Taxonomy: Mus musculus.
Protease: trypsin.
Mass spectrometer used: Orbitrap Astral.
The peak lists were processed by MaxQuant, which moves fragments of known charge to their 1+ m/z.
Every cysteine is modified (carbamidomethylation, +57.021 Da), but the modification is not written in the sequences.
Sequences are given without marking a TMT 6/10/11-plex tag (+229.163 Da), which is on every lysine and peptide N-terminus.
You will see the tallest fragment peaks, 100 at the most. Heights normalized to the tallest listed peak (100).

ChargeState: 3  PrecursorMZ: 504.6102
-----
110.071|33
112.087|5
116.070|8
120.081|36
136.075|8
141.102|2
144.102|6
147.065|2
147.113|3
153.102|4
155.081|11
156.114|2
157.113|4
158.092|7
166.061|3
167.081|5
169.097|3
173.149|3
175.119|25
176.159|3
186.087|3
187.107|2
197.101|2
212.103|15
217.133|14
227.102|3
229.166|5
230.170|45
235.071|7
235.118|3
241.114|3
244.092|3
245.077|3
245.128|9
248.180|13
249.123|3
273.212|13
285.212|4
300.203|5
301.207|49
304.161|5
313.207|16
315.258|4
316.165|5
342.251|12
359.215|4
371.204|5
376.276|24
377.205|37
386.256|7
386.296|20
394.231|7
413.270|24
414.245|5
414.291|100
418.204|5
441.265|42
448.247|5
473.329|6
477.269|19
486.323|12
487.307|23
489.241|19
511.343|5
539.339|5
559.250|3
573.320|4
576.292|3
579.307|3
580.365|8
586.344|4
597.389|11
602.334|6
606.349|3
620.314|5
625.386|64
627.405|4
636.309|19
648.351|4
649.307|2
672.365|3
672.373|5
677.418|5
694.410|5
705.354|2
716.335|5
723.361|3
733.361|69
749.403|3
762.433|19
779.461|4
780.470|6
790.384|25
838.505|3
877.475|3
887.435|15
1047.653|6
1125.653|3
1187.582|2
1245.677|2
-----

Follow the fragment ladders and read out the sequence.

The neutral mass is 1510.809 Da for the 3+ precursor at m/z 504.6102.

From a start of water plus a proton (19.018), the y ions read from the C-terminal end:
y1 175.119: +156.101 = R
y2 304.161: +129.042 = E
y3 418.204: +114.043 = N
y4 489.241: +71.037 = A
y5 636.309: +147.068 = F
y6 733.361: +97.052 = P
y7 790.384: +57.023 = G
y8 887.435: +97.051 = P
Mass difference, last y ion to MH+: 624.38 = residues left unassigned

Starting from a proton (1.007), the b series reads from the N-terminus:
b1 301.207: +300.200 = A with the terminal +229.16
b2 414.291: +113.084 = L/I
b3 511.343: +97.052 = P
b4 625.386: +114.043 = N
b6 779.461: +154.075 = a gap that may be G + P (this step gives no order)

AIPNPGPFANER matches; calculated mass 1510.810 Da. Caveat: nothing in these steps tells L from I.

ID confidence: near certain
Fragment ions:
175.119 y1
304.161 y2
418.204 y3
489.241 y4
636.309 y5
733.361 y6
790.384 y7
887.435 y8
301.207 b1
414.291 b2
511.343 b3
625.386 b4
779.461 b6
158.092 y1-NH3
716.335 y6-NH3
762.433 b6-NH3
273.212 a1
386.296 a2
597.389 a4
155.081 internal PG
186.087 internal AN
212.103 internal PN
217.133 internal PF-CO
244.092 internal NE
245.128 internal PF
316.165 internal PFA
559.250 internal PFANE
112.087 imm. R-NH3
120.081 imm. F
230.170 tag ion